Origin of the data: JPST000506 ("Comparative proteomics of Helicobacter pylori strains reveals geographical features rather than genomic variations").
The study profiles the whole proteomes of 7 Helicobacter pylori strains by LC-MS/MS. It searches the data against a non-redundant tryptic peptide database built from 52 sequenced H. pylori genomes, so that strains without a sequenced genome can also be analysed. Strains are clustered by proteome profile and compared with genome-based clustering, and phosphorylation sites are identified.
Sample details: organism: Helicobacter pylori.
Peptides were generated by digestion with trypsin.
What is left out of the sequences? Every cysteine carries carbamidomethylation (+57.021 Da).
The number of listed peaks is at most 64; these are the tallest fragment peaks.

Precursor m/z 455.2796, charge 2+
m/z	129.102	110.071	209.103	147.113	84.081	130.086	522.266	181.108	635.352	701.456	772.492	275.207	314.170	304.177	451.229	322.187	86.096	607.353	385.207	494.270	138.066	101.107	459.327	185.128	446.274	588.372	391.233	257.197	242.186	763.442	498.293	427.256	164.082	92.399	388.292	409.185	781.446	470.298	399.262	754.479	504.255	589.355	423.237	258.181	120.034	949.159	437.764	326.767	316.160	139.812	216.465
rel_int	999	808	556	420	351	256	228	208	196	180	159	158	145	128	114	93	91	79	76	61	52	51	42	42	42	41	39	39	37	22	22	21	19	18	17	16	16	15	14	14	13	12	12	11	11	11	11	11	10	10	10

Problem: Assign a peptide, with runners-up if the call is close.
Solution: HALEALKK (confidence 99%)

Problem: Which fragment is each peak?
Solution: 129.102 y1-H2O; 110.071 imm(H); 209.103 b2; 147.113 y1; 84.081 imm(K-NH3); 130.086 y1-NH3; 522.266 b5; 181.108 a2; 635.352 b6; 701.456 y6; 772.492 y7; 275.207 y2; 314.170 int(ALE); 304.177 b3-H2O; 451.229 b4; 322.187 b3; 86.096 imm(L/I); 607.353 a6; 385.207 int(ALEA); 494.270 a5; 101.107 imm(K); 459.327 y4; 185.128 int(AL); 446.274 prec-H2O^2; 588.372 y5; 257.197 y2-H2O; 242.186 int(LK); 763.442 b7; 427.256 int(LEAL); 388.292 y3; 754.479 y7-H2O; 504.255 b5-H2O; 423.237 a4; 258.181 y2-NH3

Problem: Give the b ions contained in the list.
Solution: b2, b3, b4, b5, b6 and b7.

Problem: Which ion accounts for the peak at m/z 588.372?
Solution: Identity of m/z 588.372: y5 - the last 5 residues (EALKK), charge 1+.